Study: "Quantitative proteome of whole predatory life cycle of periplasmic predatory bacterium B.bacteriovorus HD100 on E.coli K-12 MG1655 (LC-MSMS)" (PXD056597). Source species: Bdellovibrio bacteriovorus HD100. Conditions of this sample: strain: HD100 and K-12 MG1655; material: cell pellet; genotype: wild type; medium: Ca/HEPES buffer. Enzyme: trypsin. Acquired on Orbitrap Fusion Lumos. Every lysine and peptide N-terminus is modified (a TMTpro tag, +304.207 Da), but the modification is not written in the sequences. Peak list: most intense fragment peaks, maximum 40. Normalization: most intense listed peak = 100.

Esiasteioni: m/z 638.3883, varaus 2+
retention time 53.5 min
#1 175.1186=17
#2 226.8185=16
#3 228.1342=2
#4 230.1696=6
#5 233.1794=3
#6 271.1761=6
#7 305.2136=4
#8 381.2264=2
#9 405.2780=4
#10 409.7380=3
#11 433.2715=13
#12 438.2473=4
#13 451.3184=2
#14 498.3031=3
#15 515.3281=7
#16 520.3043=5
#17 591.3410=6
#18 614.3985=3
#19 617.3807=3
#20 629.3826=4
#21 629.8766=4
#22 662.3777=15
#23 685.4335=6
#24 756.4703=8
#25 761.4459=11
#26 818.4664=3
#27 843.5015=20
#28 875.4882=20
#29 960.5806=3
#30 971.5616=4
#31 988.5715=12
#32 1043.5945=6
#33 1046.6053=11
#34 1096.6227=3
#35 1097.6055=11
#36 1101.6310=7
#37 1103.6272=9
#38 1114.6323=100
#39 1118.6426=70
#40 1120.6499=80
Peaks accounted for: {"175.1186": "y1", "515.3281": "y5", "614.3985": "y6", "685.4335": "y7", "756.4703": "y8", "843.5015": "y9", "433.2715": "b1", "520.3043": "b2", "591.3410": "b3", "662.3777": "b4", "761.4459": "b5", "818.4664": "b6", "875.4882": "b7", "988.5715": "b8", "271.1761": "y2-NH3", "498.3031": "y5-NH3", "405.2780": "a1", "960.5806": "a8", "629.3826": "precursor-H2O 2+", "629.8766": "precursor-NH3 2+", "228.1342": "int(AVG)", "305.2136": "tag ion"}
Proposed sequence: QSAAVGGLIR
Probability correct: 0.99
Modifications: only the fixed ones
Chemical formula: C49[13C]7H99N15[15N]2O16
Monoisotopic mass: 1274.7631 Da
Cleavages seen: 9 of 9
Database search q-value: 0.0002
Protein match: Putative pilus assembly transmembrane protein (PilQ, Q6MRH2)
Residues: 440-449
Protein's organism: Bdellovibrio bacteriovorus
Observed mass: 1274.762 Da
Residues whose order the peaks leave open: none